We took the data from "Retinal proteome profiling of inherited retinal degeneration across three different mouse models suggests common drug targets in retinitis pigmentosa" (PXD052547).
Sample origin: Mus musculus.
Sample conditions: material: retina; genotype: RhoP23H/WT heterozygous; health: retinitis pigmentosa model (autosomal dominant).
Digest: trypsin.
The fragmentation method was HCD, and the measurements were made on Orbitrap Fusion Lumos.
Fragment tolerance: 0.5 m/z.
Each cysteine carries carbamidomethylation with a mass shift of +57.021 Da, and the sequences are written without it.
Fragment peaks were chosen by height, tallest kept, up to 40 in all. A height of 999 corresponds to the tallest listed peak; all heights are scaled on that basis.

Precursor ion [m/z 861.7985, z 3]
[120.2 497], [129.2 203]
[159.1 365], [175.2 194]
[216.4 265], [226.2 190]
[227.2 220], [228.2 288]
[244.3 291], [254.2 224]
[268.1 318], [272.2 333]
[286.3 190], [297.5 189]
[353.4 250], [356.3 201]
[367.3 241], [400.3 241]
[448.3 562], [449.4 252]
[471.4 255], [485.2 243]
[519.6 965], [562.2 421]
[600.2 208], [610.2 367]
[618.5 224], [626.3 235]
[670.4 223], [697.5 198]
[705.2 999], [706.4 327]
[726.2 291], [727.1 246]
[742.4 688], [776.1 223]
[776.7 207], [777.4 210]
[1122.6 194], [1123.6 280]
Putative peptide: ATVQPLPQAAGPSNQ(+0.98)PGLLPSVSQPK
Chance of being right: 0.30
Other candidates: ATVQPLPQAAGPSN(+0.98)QPGLLPSVSQPK (0.25); ATVQPLPQ(+0.98)AAGPSNQPGLLPSVSQPK (0.15); ATVQPLPQAAGPSNQPGLLPSVSQPK isolated at M+1 (0.10); something else (0.20)
Observed mass: 2582.374 Da
Peaks accounted for under the best match:
| m/z | ion |
|---|---|
| 742.4 | y7 |
| 562.2 | y11(2+) |
| 610.2 | b13(2+) or b6 |
| 272.2 | b3 |
| 244.3 | y2 |
| 400.3 | b4 |
| 626.3 | y12(2+) |
| 254.2 | b3-H2O |
| 227.2 | y2-NH3 |
| 129.2 | y1-H2O |
| 1122.6 | y11 |
| 226.2 | y2-H2O |